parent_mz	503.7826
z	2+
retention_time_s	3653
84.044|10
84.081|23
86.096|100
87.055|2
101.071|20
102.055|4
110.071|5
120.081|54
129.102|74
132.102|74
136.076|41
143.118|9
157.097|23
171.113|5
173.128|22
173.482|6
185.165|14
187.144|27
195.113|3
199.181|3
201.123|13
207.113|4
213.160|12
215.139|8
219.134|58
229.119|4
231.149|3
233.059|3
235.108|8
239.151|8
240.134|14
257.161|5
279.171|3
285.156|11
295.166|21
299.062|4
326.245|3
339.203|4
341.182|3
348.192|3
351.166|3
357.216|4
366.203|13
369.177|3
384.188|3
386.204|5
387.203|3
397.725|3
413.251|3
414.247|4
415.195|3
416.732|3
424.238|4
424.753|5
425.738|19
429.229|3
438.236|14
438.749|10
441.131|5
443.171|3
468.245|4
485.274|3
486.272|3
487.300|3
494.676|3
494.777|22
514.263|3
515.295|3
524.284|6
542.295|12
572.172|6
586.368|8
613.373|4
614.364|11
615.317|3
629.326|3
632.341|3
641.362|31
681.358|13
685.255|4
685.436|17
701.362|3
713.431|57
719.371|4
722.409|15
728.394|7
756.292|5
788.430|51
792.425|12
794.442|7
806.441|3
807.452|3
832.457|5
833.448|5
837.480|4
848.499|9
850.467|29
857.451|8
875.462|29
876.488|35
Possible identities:
* GVQKEVFSL - almost certain
Modified residues: none; Calculated mass: 1005.5495 Da; Precursor mass error: +1.1 ppm; Share of listed intensity explained: 60%; Backbone bonds with an ion: 7 of 8; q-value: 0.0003; Protein's organism: Homo sapiens; Observed mass: 1005.551 Da; Order not shown by the fragments: G1-V2
Ion assignments: 84.044 is imm. E-H2O, 84.081 is imm. K-NH3, 86.096 is imm. L/I, 101.071 is imm. Q, 102.055 is imm. E, 120.081 is imm. F, 129.102 is a2+, 132.102 is y1+, 157.097 is b2+, 201.123 is y2-H2O+, 207.113 is internal-FS-CO, 219.134 is y2+, 229.119 is internal-EV, 235.108 is internal-FS, 257.161 is a3+, 285.156 is b3+, 339.203 is internal-KEV-H2O, 348.192 is y3-H2O+, 357.216 is internal-KEV, 366.203 is y3+, 386.204 is b7-NH3++, 413.251 is b4+, 416.732 is y7-H2O++, 425.738 is y7++, 429.229 is b8-H2O++, 438.236 is b8++, 485.274 is internal-VQKE, 494.777 is precursor-H2O++, 524.284 is b5-H2O+, 542.295 is b5+, 641.362 is b6+, 722.409 is y6+, 788.430 is b7+, 832.457 is y7-H2O+, 833.448 is y7-NH3+, 850.467 is y7+, 857.451 is b8-H2O+, 875.462 is b8+
Likely also present: GLSRTVVYI (2+), giving 171.113 is b2+, 295.166 is y2+, 414.247 is b4+, 515.295 is b5+, 614.364 is b6+, 713.431 is b7+, 837.480 is y7+, 876.488 is b8+

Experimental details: The sample derives from Homo sapiens. Conditions of this sample: run type: fraction series; strain: SK-N-MC expressing HLA-A*02:01; material: cells; health: Ewing sarcoma; treatment: interferon gamma; dose: 100 IU/mL; time: 24 h; extract: HLA class I peptides (bb7.2 immunoprecipitation); fraction: 2. No protease was added before measurement. The instrument in this experiment was Orbitrap Fusion; ions were fragmented by HCD.